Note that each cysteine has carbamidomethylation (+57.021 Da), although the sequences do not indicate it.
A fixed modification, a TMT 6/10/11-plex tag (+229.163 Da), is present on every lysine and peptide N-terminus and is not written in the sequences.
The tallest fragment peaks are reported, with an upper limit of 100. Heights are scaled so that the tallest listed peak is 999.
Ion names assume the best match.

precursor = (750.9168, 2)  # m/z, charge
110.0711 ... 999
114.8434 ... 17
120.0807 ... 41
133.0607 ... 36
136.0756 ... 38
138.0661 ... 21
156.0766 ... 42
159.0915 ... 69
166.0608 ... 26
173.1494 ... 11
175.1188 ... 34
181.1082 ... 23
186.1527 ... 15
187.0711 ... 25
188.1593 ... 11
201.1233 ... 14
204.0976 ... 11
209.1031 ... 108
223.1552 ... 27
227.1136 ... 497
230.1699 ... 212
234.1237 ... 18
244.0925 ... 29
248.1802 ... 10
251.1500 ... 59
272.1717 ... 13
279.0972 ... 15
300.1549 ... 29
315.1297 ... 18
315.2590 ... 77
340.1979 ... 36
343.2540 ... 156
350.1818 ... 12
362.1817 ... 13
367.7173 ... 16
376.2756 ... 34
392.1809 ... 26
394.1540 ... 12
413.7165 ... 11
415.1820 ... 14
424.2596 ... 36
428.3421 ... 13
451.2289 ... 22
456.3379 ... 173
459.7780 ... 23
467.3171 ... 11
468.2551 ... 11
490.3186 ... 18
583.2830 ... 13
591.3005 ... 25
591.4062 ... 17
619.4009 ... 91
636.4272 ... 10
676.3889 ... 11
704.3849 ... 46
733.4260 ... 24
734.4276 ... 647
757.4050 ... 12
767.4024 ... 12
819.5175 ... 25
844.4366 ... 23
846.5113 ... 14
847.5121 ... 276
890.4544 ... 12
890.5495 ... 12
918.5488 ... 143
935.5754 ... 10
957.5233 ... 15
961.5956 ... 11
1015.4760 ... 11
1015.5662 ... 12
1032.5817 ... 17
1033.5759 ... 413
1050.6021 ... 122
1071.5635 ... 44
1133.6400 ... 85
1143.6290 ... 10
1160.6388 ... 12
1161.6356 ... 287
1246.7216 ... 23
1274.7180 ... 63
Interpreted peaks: y(2) +HA at 227.11 | y(3) +L at 340.20 | y(4) +Q at 468.26 | y(5) +D at 583.28 | y(7) +LA at 767.40 | b(1) +L at 343.25 | b(2) +L at 456.34 | b(3) +Y at 619.40 | b(4) +D at 734.43 | b(5) +L at 847.51 | b(6) +A at 918.55 | b(7) +D at 1033.58 | b(8) +Q at 1161.64 | b(9) +L at 1274.72 | y(2)-H2O at 209.10 | y(4)-NH3 at 451.23 | b(7)-H2O at 1015.57 | b(8)-H2O at 1143.63 | a(1) at 315.26 | a(2) at 428.34 | a(3) at 591.41 | a(5) at 819.52 | a(6) at 890.55 | a(8) at 1133.64 | a(9) at 1246.72 | int(AD) at 187.07 | int(LH-CO) at 223.16 | int(DQ) at 244.09 | int(LH) at 251.15 | int(YD) at 279.10 | int(DLA) at 300.15 | int(ADQ) at 315.13 | int(LYD) at 392.18 | int(DLAD) at 415.18 | immonium H at 110.07 | immonium Y at 136.08 | cleaved tag at 230.17
Putative IDs:
- LLYDLADQLHA [near certain, 99%]
Molecular formula: C66[13C]4H110N15[15N]O20
Mass error: +0.2 ppm
Intensity explained: 82%
Backbone bonds with an ion: 9 of 10
Species: Mus musculus
Observed mass: 1499.819 Da
Order not fixed by the main ion series: H10-A11

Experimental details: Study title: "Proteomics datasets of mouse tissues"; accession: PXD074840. Sample: Mus musculus. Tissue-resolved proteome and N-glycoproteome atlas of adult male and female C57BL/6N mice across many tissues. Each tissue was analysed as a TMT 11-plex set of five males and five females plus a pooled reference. Tissue lysis in RIPA, acetone precipitation, trypsin digestion, TMT11plex labelling, ZIC-HILIC glycopeptide enrichment; Vanquish Neo nanoLC, Orbitrap Exploris 240, DDA stepped HCD. Sample details: strain: C57BL/6N; sex: male and female mixed in TMT set. Peptides were produced with trypsin as the protease. Measured on Orbitrap Exploris 240 (HCD).